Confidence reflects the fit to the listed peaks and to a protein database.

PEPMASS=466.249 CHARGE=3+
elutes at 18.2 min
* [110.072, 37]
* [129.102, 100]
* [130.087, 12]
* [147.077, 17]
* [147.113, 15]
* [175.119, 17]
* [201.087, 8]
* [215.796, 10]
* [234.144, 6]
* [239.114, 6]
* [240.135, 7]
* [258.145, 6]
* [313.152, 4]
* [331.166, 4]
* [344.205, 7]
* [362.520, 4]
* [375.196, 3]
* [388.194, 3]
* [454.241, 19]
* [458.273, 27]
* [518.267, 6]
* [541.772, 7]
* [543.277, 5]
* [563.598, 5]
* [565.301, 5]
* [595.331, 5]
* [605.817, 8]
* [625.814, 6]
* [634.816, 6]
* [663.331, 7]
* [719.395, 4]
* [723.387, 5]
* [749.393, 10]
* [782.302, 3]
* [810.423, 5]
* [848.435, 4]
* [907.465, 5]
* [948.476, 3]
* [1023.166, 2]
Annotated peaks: 147.113 [y1]; 234.144 [y2]; 719.395 [y6]; 848.435 [y7]; 634.816 [y10(2+)]; 258.145 [b2]; 625.814 [b10(2+)]; 129.102 [y1-H2O]; 130.087 [y1-NH3]; 240.135 [b2-H2O]; 331.166 [b5-NH3(2+)]
Sequences that fit:
1. KEYKEDLEKSK: high
Modifications: none
Bond coverage: 6 of 10
Species: Mus musculus
Observed mass: 1395.725 Da
Order not shown by the fragments: Y3-K4, D6-K9

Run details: Derived from Mus musculus. Sample details: material: nuclear extract; extract: GFP-trap immunoprecipitate. The digestion used trypsin. Mass spectrometer Q Exactive HF-X, fragmentation HCD.